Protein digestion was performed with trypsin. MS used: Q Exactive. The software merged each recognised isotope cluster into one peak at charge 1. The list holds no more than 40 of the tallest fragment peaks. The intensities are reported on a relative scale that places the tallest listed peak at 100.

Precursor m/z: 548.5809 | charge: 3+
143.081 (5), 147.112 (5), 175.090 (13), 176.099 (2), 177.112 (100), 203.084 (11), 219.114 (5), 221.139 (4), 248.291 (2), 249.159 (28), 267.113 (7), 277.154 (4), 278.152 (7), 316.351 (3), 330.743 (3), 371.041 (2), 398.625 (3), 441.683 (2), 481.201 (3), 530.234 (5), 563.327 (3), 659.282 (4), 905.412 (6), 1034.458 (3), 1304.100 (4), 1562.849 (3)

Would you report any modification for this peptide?
Modifications to report: none.

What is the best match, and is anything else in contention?
IYMAMEFVEHDMK
Match confidence: 99%
Other contenders: none close

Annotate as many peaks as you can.
* 147.112 = y1
* 249.159 = a2
* 277.154 = b2
* 278.152 = y2
* 481.201 = int VEHD
* 530.234 = y4
* 659.282 = y5
* 905.412 = y7
* 1034.458 = y8

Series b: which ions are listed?
b2.

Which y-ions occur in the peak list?
y1, y2, y4, y5, y7 and y8.